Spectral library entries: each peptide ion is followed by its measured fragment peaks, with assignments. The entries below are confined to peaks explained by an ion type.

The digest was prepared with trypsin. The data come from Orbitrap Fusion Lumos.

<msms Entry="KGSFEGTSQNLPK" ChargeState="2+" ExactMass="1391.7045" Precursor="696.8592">
<peak_list>
<p mz="101.071" intensity="0.027" label="imm Q"/>
<p mz="101.107" intensity="0.036" label="a(1)"/>
<p mz="120.080" intensity="0.034" label="imm F"/>
<p mz="129.102" intensity="0.299" label="y(1)-H2O"/>
<p mz="130.086" intensity="0.033" label="y(1)-NH3"/>
<p mz="147.113" intensity="0.145" label="y(1)"/>
<p mz="186.124" intensity="0.059" label="b(2)"/>
<p mz="226.154" intensity="0.147" label="y(2)-H2O"/>
<p mz="244.165" intensity="0.761" label="y(2)"/>
<p mz="357.250" intensity="0.062" label="y(3)"/>
<p mz="518.743" intensity="0.044" label="b(10) 2+"/>
<p mz="549.263" intensity="0.046" label="b(5)"/>
<p mz="707.329" intensity="0.053" label="b(7)"/>
<p mz="776.347" intensity="0.041" label="b(8)-H2O"/>
<p mz="794.375" intensity="0.053" label="b(8)"/>
<p mz="844.454" intensity="0.160" label="y(8)"/>
<p mz="922.427" intensity="0.100" label="b(9)"/>
<p mz="973.491" intensity="0.049" label="y(9)"/>
<p mz="1019.442" intensity="0.056" label="b(10)-NH3"/>
<p mz="1036.469" intensity="0.335" label="b(10)"/>
<p mz="1120.579" intensity="0.038" label="y(10)"/>
<p mz="1121.555" intensity="0.089" label="a(11)"/>
<p mz="1132.526" intensity="0.072" label="b(11)-NH3"/>
<p mz="1149.547" intensity="0.229" label="b(11)"/>
<p mz="1264.613" intensity="0.046" label="y(12)"/>
<p mz="1392.707" intensity="1.000" label="p"/>
</peak_list>
</msms>
Confidence: 99%

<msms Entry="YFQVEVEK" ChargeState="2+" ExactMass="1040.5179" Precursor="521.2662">
<peak_list>
<p mz="101.071" intensity="0.079" label="imm Q"/>
<p mz="102.055" intensity="0.016" label="imm E"/>
<p mz="120.081" intensity="0.326" label="imm F"/>
<p mz="129.102" intensity="0.059" label="y(1)-H2O"/>
<p mz="130.086" intensity="0.027" label="y(1)-NH3"/>
<p mz="136.075" intensity="1.000" label="imm Y"/>
<p mz="147.113" intensity="0.089" label="y(1)"/>
<p mz="200.139" intensity="0.029" label="int(QV-CO)"/>
<p mz="201.123" intensity="0.021" label="int(VE-CO)"/>
<p mz="211.107" intensity="0.026" label="int(VE-H2O)"/>
<p mz="228.133" intensity="0.033" label="int(QV)"/>
<p mz="229.117" intensity="0.071" label="int(VE)"/>
<p mz="258.144" intensity="0.074" label="y(2)-H2O"/>
<p mz="283.143" intensity="0.787" label="a(2)"/>
<p mz="311.138" intensity="0.099" label="b(2)"/>
<p mz="328.186" intensity="0.033" label="int(VEV)"/>
<p mz="339.167" intensity="0.026" label="int(QVE-H2O)"/>
<p mz="357.177" intensity="0.076" label="int(QVE)"/>
<p mz="375.224" intensity="0.172" label="y(3)"/>
<p mz="431.217" intensity="0.017" label="y(7)-NH3 2+"/>
<p mz="439.735" intensity="0.022" label="y(7) 2+"/>
<p mz="457.229" intensity="0.012" label="int(VEVE)"/>
<p mz="486.257" intensity="0.072" label="y(4)-H2O"/>
<p mz="504.265" intensity="0.182" label="y(4)"/>
<p mz="603.333" intensity="0.351" label="y(5)"/>
<p mz="713.381" intensity="0.153" label="y(6)-H2O"/>
<p mz="714.366" intensity="0.406" label="y(6)-NH3"/>
<p mz="731.392" intensity="0.577" label="y(6)"/>
<p mz="878.459" intensity="0.349" label="y(7)"/>
</peak_list>
</msms>
Confidence: 99%

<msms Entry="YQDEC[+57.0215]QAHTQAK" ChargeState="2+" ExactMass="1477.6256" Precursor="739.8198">
<peak_list>
<p mz="110.071" intensity="0.041" label="imm H"/>
<p mz="129.102" intensity="0.148" label="y(1)-H2O"/>
<p mz="130.086" intensity="0.046" label="y(1)-NH3"/>
<p mz="133.043" intensity="0.032" label="imm C(cam)"/>
<p mz="136.075" intensity="1.000" label="imm Y"/>
<p mz="147.113" intensity="0.115" label="y(1)"/>
<p mz="218.149" intensity="0.134" label="y(2)"/>
<p mz="230.112" intensity="0.037" label="int(TQ)"/>
<p mz="244.092" intensity="0.100" label="int(QD)"/>
<p mz="264.132" intensity="0.039" label="a(2)"/>
<p mz="275.103" intensity="0.147" label="b(2)-NH3"/>
<p mz="292.129" intensity="0.313" label="b(2)"/>
<p mz="328.196" intensity="0.059" label="y(3)-H2O"/>
<p mz="329.181" intensity="0.076" label="y(3)-NH3"/>
<p mz="346.206" intensity="0.076" label="y(3)"/>
<p mz="390.128" intensity="0.060" label="b(3)-NH3"/>
<p mz="407.156" intensity="0.129" label="b(3)"/>
<p mz="438.211" intensity="0.055" label="int(QAHT)"/>
<p mz="447.256" intensity="0.261" label="y(4)"/>
<p mz="533.167" intensity="0.039" label="int(QDEC[+57.0215])"/>
<p mz="566.303" intensity="0.052" label="y(5)-H2O"/>
<p mz="584.314" intensity="0.250" label="y(5)"/>
<p mz="637.334" intensity="0.034" label="y(6)-H2O"/>
<p mz="655.349" intensity="0.219" label="y(6)"/>
<p mz="783.411" intensity="0.114" label="y(7)"/>
<p mz="925.436" intensity="0.033" label="y(8)-H2O"/>
<p mz="943.439" intensity="0.245" label="y(8)"/>
<p mz="1054.472" intensity="0.055" label="y(9)-H2O"/>
<p mz="1187.506" intensity="0.639" label="y(10)"/>
<p mz="1297.543" intensity="0.243" label="y(11)-H2O"/>
</peak_list>
</msms>
Confidence: 99%

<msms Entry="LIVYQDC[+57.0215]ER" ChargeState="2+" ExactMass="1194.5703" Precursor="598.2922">
<peak_list>
<p mz="101.071" intensity="0.014" label="imm Q"/>
<p mz="136.076" intensity="0.089" label="imm Y"/>
<p mz="175.118" intensity="0.080" label="y(1)"/>
<p mz="185.165" intensity="0.035" label="int(IV-CO)"/>
<p mz="199.180" intensity="0.582" label="a(2)"/>
<p mz="213.160" intensity="0.012" label="int(IV)"/>
<p mz="227.175" intensity="0.387" label="b(2)"/>
<p mz="235.144" intensity="0.082" label="int(VY-CO)"/>
<p mz="263.140" intensity="0.024" label="int(VY)"/>
<p mz="292.128" intensity="0.024" label="int(YQ)"/>
<p mz="326.243" intensity="0.058" label="b(3)"/>
<p mz="427.162" intensity="0.013" label="y(6)-NH3 2+"/>
<p mz="447.169" intensity="0.018" label="y(3)-NH3"/>
<p mz="464.192" intensity="0.154" label="y(3)"/>
<p mz="562.191" intensity="0.019" label="y(4)-NH3"/>
<p mz="579.218" intensity="0.128" label="y(4)"/>
<p mz="689.271" intensity="0.016" label="y(5)-H2O"/>
<p mz="690.252" intensity="0.065" label="y(5)-NH3"/>
<p mz="707.276" intensity="0.323" label="y(5)"/>
<p mz="853.316" intensity="0.011" label="y(6)-NH3"/>
<p mz="870.339" intensity="0.736" label="y(6)"/>
<p mz="952.376" intensity="0.035" label="y(7)-NH3"/>
<p mz="969.408" intensity="1.000" label="y(7)"/>
<p mz="1082.488" intensity="0.041" label="y(8)"/>
</peak_list>
</msms>
Confidence: 99%

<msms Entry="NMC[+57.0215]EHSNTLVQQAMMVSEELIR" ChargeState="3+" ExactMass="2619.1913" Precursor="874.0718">
<peak_list>
<p mz="101.071" intensity="0.125" label="imm Q"/>
<p mz="104.053" intensity="0.056" label="imm M"/>
<p mz="175.119" intensity="0.269" label="y(1)"/>
<p mz="200.102" intensity="0.052" label="int(QA)"/>
<p mz="218.095" intensity="0.074" label="a(2)"/>
<p mz="228.134" intensity="0.152" label="int(VQ)"/>
<p mz="257.124" intensity="0.173" label="int(QQ)"/>
<p mz="288.203" intensity="0.089" label="y(2)"/>
<p mz="328.162" intensity="0.075" label="int(QQA)"/>
<p mz="331.145" intensity="0.050" label="int(QAM)"/>
<p mz="346.124" intensity="0.048" label="int(SEE)"/>
<p mz="356.193" intensity="0.042" label="int(VQQ)"/>
<p mz="401.285" intensity="0.128" label="y(3)"/>
<p mz="459.206" intensity="0.060" label="int(SEEL)"/>
<p mz="478.673" intensity="0.064" label="b(8)-H2O 2+"/>
<p mz="479.165" intensity="0.073" label="b(8)-NH3 2+"/>
<p mz="530.329" intensity="0.198" label="y(4)"/>
<p mz="544.221" intensity="0.086" label="b(9) 2+"/>
<p mz="659.367" intensity="0.133" label="y(5)"/>
<p mz="672.223" intensity="0.141" label="b(5)"/>
<p mz="746.404" intensity="0.876" label="y(6)"/>
<p mz="757.330" intensity="0.135" label="b(13) 2+"/>
<p mz="759.256" intensity="0.106" label="b(6)"/>
<p mz="845.472" intensity="0.747" label="y(7)"/>
<p mz="855.288" intensity="0.040" label="b(7)-H2O"/>
<p mz="956.329" intensity="0.357" label="b(8)-H2O"/>
<p mz="974.349" intensity="0.147" label="b(8)"/>
<p mz="976.514" intensity="0.911" label="y(8)"/>
<p mz="1069.411" intensity="0.316" label="b(9)-H2O"/>
<p mz="1087.426" intensity="0.488" label="b(9)"/>
<p mz="1107.554" intensity="1.000" label="y(9)"/>
<p mz="1158.502" intensity="0.048" label="b(20)-NH3 2+"/>
<p mz="1169.473" intensity="0.068" label="b(10)-NH3"/>
<p mz="1178.589" intensity="0.730" label="y(10)"/>
<p mz="1186.496" intensity="0.351" label="b(10)"/>
<p mz="1289.623" intensity="0.128" label="y(11)-NH3"/>
<p mz="1306.646" intensity="0.375" label="y(11)"/>
<p mz="1314.557" intensity="0.100" label="b(11)"/>
<p mz="1416.695" intensity="0.136" label="y(12)-H2O"/>
<p mz="1417.677" intensity="0.069" label="y(12)-NH3"/>
<p mz="1434.711" intensity="0.172" label="y(12)"/>
<p mz="1442.619" intensity="0.157" label="b(12)"/>
</peak_list>
</msms>
Confidence: 99%